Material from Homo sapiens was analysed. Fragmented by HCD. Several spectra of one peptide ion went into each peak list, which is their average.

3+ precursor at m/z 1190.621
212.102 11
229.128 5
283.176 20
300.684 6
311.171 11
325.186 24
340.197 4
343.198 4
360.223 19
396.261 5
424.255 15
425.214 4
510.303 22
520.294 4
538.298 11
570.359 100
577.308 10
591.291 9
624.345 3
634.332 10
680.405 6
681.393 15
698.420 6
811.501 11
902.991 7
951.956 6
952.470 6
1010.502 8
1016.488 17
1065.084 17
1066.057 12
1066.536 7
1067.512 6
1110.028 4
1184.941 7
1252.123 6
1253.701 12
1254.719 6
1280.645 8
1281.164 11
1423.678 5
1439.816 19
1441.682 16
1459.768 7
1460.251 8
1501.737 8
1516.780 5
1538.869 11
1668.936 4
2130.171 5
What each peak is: y3 (360.22), y5 (570.36), y6 (698.42), y7 (811.50), y11 (1253.70), y13 (1439.82), y14 (1538.87), y16++ (902.99), y20++ (1065.08), y29++ (1459.77), y31++ (1516.78), b3 (212.10), b4 (311.17), b6 (425.21), b7 (538.30), b13 (1010.50), b14 (1067.51), b18 (1441.68), b23++ (951.96), b24++ (1016.49), y3-NH3 (343.20), y6-NH3 (681.39), b7-H2O (520.29), b8-H2O (577.31), b9-H2O (634.33), b18-H2O (1423.68), a4 (283.18), a7 (510.30), p-NH3+++ (1184.94), internal-PLN (325.19), internal-PLNV (424.26), internal-PGGIHE (591.29), b23++ iso1 (952.47), y11 iso1 (1254.72), y29++ iso1 (1460.25)
Possible sequences: {"PGGVGGLGGPGGFGPGGYPGGIHEVSVNQSLLQPLNVK": 0.90}
Monoisotopic mass: 3568.8427 Da
Explained intensity: 83%
Protein: Keratin, type II cytoskeletal 2 epidermal (KRT2, P35908)
Organism: Homo sapiens